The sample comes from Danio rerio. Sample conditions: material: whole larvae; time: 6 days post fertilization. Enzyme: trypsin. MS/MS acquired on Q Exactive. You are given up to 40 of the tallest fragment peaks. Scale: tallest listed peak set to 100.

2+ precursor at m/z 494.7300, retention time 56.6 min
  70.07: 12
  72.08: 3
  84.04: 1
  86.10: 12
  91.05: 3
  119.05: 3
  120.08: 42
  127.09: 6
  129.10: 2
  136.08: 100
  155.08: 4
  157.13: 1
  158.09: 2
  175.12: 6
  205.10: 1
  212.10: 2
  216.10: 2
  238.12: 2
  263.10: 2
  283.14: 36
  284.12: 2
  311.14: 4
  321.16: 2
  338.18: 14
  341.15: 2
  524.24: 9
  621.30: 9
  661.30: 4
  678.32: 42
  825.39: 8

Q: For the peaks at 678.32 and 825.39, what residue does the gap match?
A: The match is phenylalanine (F): gap 147.07, residue mass 147.07.

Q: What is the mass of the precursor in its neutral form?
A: Evaluating 2 × (m/z − 1.00728) gives 987.445 Da.

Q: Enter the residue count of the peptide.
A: The peptide has 8 residues.

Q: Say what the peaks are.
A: immonium P at 70.07 | immonium E-H2O at 84.04 | immonium F at 120.08 | int GP-CO at 127.09 | immonium Y at 136.08 | int GP at 155.08 | y1-NH3 at 158.09 | y1 at 175.12 | int FG at 205.10 | int GPG at 212.10 | a2 at 283.14 | int PGE at 284.12 | b2 at 311.14 | y2-NH3 at 321.16 | y2 at 338.18 | int GPGE at 341.15 | y4 at 524.24 | y5 at 621.30 | y6-NH3 at 661.30 | y6 at 678.32 | y7 at 825.39

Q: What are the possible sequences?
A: YFGPGEYR
Conf.: high, 99%

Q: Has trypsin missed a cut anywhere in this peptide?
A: The peptide contains none.

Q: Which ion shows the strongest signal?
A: Ion immonium Y is the peak at m/z 136.08: the immonium ion of tyrosine.

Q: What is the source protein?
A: Crystallin, gamma M2d16 isoform X1 (crygm2d16, A0AB32TY76), residues 156 to 163 (other genes whose proteins hold it: 5).

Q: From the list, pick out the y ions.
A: y1, y2, y4, y5, y6 and y7.